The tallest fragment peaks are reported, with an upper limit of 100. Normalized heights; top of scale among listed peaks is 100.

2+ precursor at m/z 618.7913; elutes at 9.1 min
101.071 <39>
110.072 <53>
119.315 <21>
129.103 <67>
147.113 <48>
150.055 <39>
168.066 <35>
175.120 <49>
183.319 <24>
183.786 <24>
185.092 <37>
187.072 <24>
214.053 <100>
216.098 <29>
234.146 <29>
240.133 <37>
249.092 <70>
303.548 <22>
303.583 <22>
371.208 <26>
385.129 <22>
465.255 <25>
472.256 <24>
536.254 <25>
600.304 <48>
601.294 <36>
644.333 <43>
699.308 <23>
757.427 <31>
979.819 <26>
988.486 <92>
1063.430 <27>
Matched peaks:
147.113	y1+ +K
234.146	y2+ +S
371.208	y3+ +H
472.256	y4+ +T
644.333	y6+ +AT
757.427	y7+ +L
988.486	y9+ +GC(pam)
249.092	b2+ +TM(ox)
129.103	y1-H2O+
185.092	b2-CH4SO+
110.072	immonium H
Matches:
- TM(ox)GC(pam)LATTHSK (secure, 99%)
Modifications: oxidation on M2 and propionamide on C4; Theoretical neutral mass: 1235.5638 Da; Matched intensity: 43%; From protein: 4-aminobutyrate aminotransferase, mitochondrial (ABAT, Q9BGI0); Residues: 221-231; Protein's organism: Bos taurus; Neutral mass: 1235.568 Da; Stretches of unproven order: T1-M2, G3-C4, A6-T7

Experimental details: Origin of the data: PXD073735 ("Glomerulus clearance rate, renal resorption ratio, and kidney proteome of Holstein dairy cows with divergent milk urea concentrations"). Species sampled: Bos taurus. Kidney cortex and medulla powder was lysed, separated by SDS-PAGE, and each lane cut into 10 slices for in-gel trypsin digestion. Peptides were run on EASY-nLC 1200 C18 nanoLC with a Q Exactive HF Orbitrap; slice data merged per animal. Sample conditions: strain: German Holstein; material: kidney cortex and medulla; medium: total mixed ration, 15% crude protein. Proteins were cut into peptides with trypsin. Instrument: Q Exactive HF.